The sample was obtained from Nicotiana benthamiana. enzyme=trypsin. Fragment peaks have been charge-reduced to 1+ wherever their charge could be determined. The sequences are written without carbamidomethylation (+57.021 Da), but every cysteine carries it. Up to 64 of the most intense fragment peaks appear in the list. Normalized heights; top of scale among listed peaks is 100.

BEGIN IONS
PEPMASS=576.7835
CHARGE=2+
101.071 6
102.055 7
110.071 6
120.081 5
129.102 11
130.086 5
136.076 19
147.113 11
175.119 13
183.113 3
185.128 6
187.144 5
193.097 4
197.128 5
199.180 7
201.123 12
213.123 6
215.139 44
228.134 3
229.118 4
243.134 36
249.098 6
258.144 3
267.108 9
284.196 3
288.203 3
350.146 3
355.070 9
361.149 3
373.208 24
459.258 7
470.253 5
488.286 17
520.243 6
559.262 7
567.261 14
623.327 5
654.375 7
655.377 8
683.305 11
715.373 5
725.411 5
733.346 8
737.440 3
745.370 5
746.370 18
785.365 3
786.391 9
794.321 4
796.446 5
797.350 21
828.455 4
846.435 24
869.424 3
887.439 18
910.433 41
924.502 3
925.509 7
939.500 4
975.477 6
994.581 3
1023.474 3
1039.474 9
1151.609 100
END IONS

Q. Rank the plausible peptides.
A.
1) LELNYM[Oxidation]PEK: 99%

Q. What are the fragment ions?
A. a2+ = 215.14, y7+ = 910.43, b2+ = 243.13, y3+ = 373.21, y7-CH4SO+ = 846.44, y6+ = 797.35, imm Y = 136.08, y1+ = 147.11, y5+ = 683.31, y1-H2O+ = 129.10, y8+ = 1039.47, y6-CH4SO+ = 733.35, imm E = 102.06, y4+ = 520.24, y8-CH4SO+ = 975.48, y1-NH3+ = 130.09, y2-H2O+ = 258.14

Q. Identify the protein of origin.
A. SWI/SNF complex component SNF12 homolog (LOC104231913, A0A1U7WXE8, Nicotiana sylvestris), residues 313 to 321 (not unique: other genes encoding it, 1).

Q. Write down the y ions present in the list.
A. y1, y3, y4, y5, y6, y7 and y8.